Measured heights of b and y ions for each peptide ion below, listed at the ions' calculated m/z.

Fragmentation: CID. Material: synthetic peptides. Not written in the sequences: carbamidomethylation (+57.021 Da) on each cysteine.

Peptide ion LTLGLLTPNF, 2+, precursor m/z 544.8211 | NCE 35
166.0863  13 <y1>, 215.1390  80 <b2>, 280.1292  26 <y2>, 328.2231  9 <b3>, 377.1819  11 <y3>
385.2445  26 <b4>, 478.2296  73 <y4>, 498.3286  100 <b5>, 591.3137  20 <y5>, 611.4127  21 <b6>
704.3978  16 <y6>, 712.4603  21 <b7>, 761.4192  32 <y7>, 809.5131  57 <b8>, 874.5033  37 <y8>
923.5560  26 <b9>, 975.5510  15 <y9>

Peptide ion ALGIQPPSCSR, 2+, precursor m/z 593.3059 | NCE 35
175.1190  1 <y1>, 185.1284  2 <b2>, 242.1499  7 <b3>, 262.1510  5 <y2>, 303.6368  2 <y5++>
352.1632  2 <y6++>, 355.2340  16 <b4>, 416.1925  2 <y7++>, 422.1816  1 <y3>, 472.7346  3 <y8++>
483.2926  40 <b5>, 501.2453  6 <y9++>, 509.2137  1 <y4>, 557.7873  2 <y10++>, 580.3453  2 <b6>
606.2664  3 <y5>, 677.3981  1 <b7>, 703.3192  100 <y6>, 764.4301  1 <b8>, 831.3777  34 <y7>
924.4608  4 <b9>, 944.4619  1 <y8>, 1001.4833  4 <y9>, 1011.4928  3 <b10>

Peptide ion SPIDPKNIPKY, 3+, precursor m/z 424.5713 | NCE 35
182.0812  3 <y1>, 185.0921  2 <b2>, 204.1181  1 <y3++>, 260.6601  1 <y4++>, 298.1761  2 <b3>
310.1761  2 <y2>, 317.6816  1 <y5++>, 319.6790  1 <b6++>, 376.7005  1 <b7++>, 381.7291  1 <y6++>
407.2289  16 <y3>, 413.2031  100 <b4>, 430.2554  29 <y7++>, 433.2425  1 <b8++>, 487.7689  2 <y8++>
510.2558  1 <b5>, 520.3130  2 <y4>, 544.3110  14 <y9++>, 545.8164  2 <b10++>, 592.8373  2 <y10++>
634.3559  9 <y5>, 638.3508  1 <b6>, 752.3937  1 <b7>, 762.4509  2 <y6>, 859.5036  1 <y7>
865.4778  1 <b8>, 974.5306  1 <y8>

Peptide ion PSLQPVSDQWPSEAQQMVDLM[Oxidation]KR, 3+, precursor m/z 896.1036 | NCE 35
282.1703  1 <y4++>, 298.1761  1 <b3>, 303.2139  1 <y2>, 339.6838  1 <y5++>, 389.2180  1 <y6++>
426.2347  11 <b4>, 450.2493  1 <y3>, 454.7383  1 <y7++>, 518.7675  1 <y8++>, 523.2875  1 <b5>
563.3334  5 <y4>, 618.3154  2 <y10++>, 622.3559  3 <b6>, 678.3604  3 <y5>, 682.8367  1 <y11++>
709.3879  3 <b7>, 726.3527  1 <y12++>, 774.8791  13 <y13++>, 777.4287  3 <y6>, 824.4149  8 <b8>
867.9188  26 <y14++>, 908.4692  2 <y7>, 931.9480  5 <y15++>, 952.4734  1 <b9>, 989.4615  4 <y16++>
1032.9775  11 <y17++>, 1036.5278  2 <y8>, 1082.5117  1 <y18++>, 1131.0381  100 <y19++>, 1138.5527  6 <b10>
1164.5864  2 <y9>, 1195.0674  3 <y20++>, 1235.6055  2 <b11>, 1235.6235  2 <y10>, 1251.6094  4 <y21++>
1256.5959  1 <b22++>, 1322.6376  1 <b12>, 1364.6661  1 <y11>, 1451.6802  1 <b13>, 1451.6981  1 <y12>
1522.7173  1 <b14>, 1548.7509  3 <y13>, 1650.7759  1 <b15>, 1734.8302  1 <y14>, 1778.8344  1 <b16>
1862.8888  1 <y15>

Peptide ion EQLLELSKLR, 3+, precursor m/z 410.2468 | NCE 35
175.1190  1 <y1>, 208.6526  1 <y3++>, 252.1686  2 <y4++>, 258.1085  1 <b2>, 288.2030  1 <y2>
308.7107  39 <y5++>, 371.1925  1 <b3>, 373.2320  100 <y6++>, 416.2980  1 <y3>, 429.7740  90 <y7++>
484.2766  1 <b4>, 486.3160  46 <y8++>, 503.3300  1 <y4>, 550.3453  1 <y9++>, 613.3192  1 <b5>
616.4141  1 <y5>, 726.4033  1 <b6>, 745.4567  1 <y6>, 813.4352  1 <b7>